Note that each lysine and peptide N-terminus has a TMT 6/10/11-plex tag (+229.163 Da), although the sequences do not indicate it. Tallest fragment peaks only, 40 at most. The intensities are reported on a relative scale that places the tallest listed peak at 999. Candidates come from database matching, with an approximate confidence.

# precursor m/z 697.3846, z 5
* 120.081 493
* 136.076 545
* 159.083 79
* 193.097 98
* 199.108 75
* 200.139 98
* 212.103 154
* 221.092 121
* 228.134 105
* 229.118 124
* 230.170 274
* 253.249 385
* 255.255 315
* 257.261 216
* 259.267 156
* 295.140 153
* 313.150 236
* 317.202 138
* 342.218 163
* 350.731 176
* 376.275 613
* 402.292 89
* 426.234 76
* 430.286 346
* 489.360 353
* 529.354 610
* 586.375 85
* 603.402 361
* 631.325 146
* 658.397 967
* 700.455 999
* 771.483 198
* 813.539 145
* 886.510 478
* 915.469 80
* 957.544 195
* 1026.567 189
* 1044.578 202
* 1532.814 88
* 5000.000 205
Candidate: SLVELDASFNNLSYLPTNIGYELPNLK 0.99
Precursor mass error: +3.3 ppm; Bonds covered: 14 of 26; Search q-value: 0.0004; Protein match: Plant intracellular Ras-group- LRR protein 1 (KIW84_053441, A0A9D4WV31); Species: Pisum sativum; Precursor neutral mass: 3481.887 Da; Order not fixed by the main ion series: F9-L12, S13-E22
Annotated peaks: 120.081 -> F immonium; 136.076 -> Y immonium; 193.097 -> internal-GY-CO; 199.108 -> internal-PT; 200.139 -> internal-NL-CO; 212.103 -> internal-PN; 221.092 -> internal-GY; 228.134 -> internal-NL; 229.118 -> internal-VE; 230.170 -> whole tag; 295.140 -> internal-PTN-H2O; 313.150 -> internal-PTN; 317.202 -> b1; 342.218 -> y4-NH3^2; 350.731 -> y4^2; 376.275 -> y1; 402.292 -> a2; 426.234 -> internal-LPTN; 430.286 -> b2; 489.360 -> y2; 529.354 -> b3; 586.375 -> y3-NH3; 603.402 -> y3; 658.397 -> b4; 700.455 -> y4; 771.483 -> b5; 813.539 -> y5; 886.510 -> b6; 957.544 -> b7; 1026.567 -> b8-H2O; 1044.578 -> b8; 1532.814 -> b12

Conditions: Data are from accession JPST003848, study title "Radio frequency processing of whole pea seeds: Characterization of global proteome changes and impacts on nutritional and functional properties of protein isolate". Taxon: Lathyrus oleraceus subsp. oleraceus. Conditions of this sample: material: seed protein isolate. The digest was prepared with trypsin. The spectra were recorded on Q Exactive.